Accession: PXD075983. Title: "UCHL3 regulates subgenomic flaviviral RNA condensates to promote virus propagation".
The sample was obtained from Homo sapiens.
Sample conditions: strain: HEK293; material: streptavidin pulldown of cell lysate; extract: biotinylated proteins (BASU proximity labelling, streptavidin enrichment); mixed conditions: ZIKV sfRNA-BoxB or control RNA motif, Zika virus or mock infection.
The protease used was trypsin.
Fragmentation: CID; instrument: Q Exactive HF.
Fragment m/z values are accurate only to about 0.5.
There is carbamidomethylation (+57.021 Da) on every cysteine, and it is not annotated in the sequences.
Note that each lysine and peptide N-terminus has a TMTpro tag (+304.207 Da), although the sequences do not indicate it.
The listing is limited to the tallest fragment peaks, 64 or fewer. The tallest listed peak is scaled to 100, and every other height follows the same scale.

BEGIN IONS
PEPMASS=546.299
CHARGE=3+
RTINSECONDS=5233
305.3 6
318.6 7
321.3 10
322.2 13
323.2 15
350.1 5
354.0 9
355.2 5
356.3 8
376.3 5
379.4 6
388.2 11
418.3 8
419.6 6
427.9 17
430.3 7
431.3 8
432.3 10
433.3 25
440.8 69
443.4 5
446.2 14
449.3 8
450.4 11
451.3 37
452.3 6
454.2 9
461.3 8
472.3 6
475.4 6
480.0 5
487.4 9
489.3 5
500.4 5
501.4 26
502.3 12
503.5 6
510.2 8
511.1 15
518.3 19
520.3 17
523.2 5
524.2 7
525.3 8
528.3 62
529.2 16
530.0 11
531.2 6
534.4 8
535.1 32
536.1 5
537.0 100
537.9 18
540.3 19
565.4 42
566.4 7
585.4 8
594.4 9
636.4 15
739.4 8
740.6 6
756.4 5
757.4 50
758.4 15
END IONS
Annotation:
| m/z | ion |
|---|---|
| 451.3 | y1+ |
| 565.4 | y2+ |
| 636.4 | y3+ |
| 440.8 | y5++ |
| 757.4 | b4+ |
| 427.9 | b5++ |
| 501.4 | b6++ |
| 537.0 | b7++ |
| 433.3 | y1-H2O+ |
| 452.3 | y1+ isotope |
| 566.4 | y2+ isotope |
| 758.4 | b4+ isotope |
Candidates, best first:
- DSSYPFANK, almost certain
PTMs: only the fixed ones | Elemental formula: C62[13C]14H115N13[15N]4O22 | Explained intensity: 43% | Bonds covered: 5 of 8 | Protein match: Zinc finger MYM-type protein 4 (ZMYM4, Q5VZL5) | Species: Homo sapiens | Measured neutral mass: 1635.875 Da | Residues whose order the peaks leave open: D1-Y4